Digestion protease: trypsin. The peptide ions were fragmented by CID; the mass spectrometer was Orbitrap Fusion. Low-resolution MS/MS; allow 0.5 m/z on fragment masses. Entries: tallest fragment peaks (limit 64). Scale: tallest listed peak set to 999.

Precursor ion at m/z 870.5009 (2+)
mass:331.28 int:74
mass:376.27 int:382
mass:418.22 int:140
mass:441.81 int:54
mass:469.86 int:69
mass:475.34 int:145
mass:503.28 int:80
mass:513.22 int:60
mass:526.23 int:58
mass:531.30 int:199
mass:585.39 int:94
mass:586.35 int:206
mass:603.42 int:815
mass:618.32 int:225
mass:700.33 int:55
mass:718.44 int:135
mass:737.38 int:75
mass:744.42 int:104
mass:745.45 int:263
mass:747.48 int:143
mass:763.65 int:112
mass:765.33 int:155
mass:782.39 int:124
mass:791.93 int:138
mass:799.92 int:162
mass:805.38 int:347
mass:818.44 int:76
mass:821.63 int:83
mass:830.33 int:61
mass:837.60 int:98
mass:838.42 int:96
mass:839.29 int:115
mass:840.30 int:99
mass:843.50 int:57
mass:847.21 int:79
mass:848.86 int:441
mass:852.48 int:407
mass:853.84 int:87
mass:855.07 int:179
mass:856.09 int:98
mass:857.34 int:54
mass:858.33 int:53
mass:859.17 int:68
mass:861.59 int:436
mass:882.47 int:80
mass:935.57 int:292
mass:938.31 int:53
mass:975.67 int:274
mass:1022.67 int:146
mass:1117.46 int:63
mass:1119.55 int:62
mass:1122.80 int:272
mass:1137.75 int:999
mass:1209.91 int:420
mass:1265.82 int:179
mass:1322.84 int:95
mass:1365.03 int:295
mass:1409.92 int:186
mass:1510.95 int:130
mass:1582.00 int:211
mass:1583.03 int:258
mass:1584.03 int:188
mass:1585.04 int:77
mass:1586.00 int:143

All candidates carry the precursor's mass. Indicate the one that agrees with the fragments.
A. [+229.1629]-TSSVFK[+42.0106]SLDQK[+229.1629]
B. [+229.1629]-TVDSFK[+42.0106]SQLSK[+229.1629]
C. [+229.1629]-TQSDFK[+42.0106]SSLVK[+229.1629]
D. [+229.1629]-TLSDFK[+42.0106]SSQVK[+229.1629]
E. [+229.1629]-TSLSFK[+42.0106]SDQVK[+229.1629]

Answer: E
Count the b and y ions that match: 7 for A, 6 for B, 6 for C, 11 for D and 20 for E.

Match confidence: confident
Peak annotations: b1 = 331.28 | y1 = 376.27 | b2 = 418.22 | y2 = 475.34 | a3 = 503.28 | b3-H2O = 513.22 | b3 = 531.30 | y3-H2O = 585.39 | y3 = 603.42 | b4 = 618.32 | y4-H2O = 700.33 | y4 = 718.44 | a5 = 737.38 | b5-H2O = 747.48 | b5 = 765.33 | y5 = 805.38 | precursor-H2O²⁺ = 861.59 | b6 = 935.57 | y6 = 975.67 | b7 = 1022.67 | b8-H2O = 1119.55 | y7 = 1122.80 | b8 = 1137.75 | y8 = 1209.91 | b9 = 1265.82 | y9 = 1322.84 | b10 = 1365.03 | y10 = 1409.92